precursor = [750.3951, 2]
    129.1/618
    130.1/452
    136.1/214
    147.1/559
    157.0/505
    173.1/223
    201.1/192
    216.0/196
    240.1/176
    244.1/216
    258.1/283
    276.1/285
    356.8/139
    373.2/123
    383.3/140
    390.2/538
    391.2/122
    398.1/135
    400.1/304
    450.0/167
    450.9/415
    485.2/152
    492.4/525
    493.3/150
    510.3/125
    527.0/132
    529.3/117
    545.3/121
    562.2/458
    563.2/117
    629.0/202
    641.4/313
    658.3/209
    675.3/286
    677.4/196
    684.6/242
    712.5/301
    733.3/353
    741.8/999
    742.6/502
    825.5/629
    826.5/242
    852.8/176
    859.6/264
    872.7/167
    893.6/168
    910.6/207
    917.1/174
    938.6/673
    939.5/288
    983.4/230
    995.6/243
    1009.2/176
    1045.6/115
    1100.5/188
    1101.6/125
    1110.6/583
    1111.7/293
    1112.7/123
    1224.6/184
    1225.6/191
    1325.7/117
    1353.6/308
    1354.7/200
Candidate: NERLQALLGDNEK, 99%
Precursor mass error: +1.1 ppm
Matched intensity: 63%
Protein: Phosphatidylinositol 3-kinase catalytic subunit type 3 (Pik3c3, Q6PF93)
Location: 570-582
Residues whose order the peaks leave open: N1-E2, L4-Q5
Fragment ions: y(1)-H2O = 129.1, y(1) = 147.1, a(2) = 216.0, b(2) = 244.1, y(2)-H2O = 258.1, y(2) = 276.1, b(6)^2 = 356.8, y(3)-NH3 = 373.2, b(3)-NH3 = 383.3, y(3) = 390.2, y(3) 13C = 391.2, b(3) = 400.1, y(5)-NH3 = 545.3, y(5) = 562.2, y(5) 13C = 563.2, y(11)^2 = 629.0, b(5) = 641.4, y(6)-NH3 = 658.3, y(6) = 675.3, b(12)^2 = 677.4, b(6) = 712.5, precursor-H2O^2 = 741.8, b(7) = 825.5, b(7) 13C = 826.5, y(8) = 859.6, a(8) = 910.6, b(8) = 938.6, b(8) 13C = 939.5, b(9) = 995.6, y(10) = 1100.5, y(10) 13C = 1101.6, b(10) = 1110.6, b(10) 13C = 1111.7, b(11) = 1224.6, b(12) = 1353.6, b(12) 13C = 1354.7

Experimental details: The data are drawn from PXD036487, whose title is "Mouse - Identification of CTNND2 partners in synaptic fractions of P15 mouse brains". The analysed material came from Mus musculus. The sample: strain: Swiss; material: brain synaptic membrane fraction; time: postnatal day 15. enzyme=trypsin. Mass spectrometer Orbitrap Fusion, fragmentation HCD. Fragment tolerance: 0.5 m/z.